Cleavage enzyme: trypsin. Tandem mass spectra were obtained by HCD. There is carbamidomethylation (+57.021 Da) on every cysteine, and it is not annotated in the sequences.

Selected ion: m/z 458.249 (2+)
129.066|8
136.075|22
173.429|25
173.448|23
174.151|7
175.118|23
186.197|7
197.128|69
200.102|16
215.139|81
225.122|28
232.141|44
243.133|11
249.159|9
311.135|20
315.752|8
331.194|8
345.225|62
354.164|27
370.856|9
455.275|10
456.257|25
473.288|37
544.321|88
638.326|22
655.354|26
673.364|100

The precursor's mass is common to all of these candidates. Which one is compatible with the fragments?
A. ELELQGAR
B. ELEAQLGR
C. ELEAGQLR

The answer is ELEAQLGR, option B. b and y ions matched to peaks: 4 for A, 7 for B and 5 for C.

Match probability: 0.99
Labelled peaks: 175.118 [y1]; 232.141 [y2]; 345.225 [y3]; 473.288 [y4]; 544.321 [y5]; 673.364 [y6]; 243.133 [b2]; 455.275 [y4-H2O]; 456.257 [y4-NH3]; 655.354 [y6-H2O]; 225.122 [b2-H2O]; 354.164 [b3-H2O]; 215.139 [a2]; 200.102 [internal-AQ]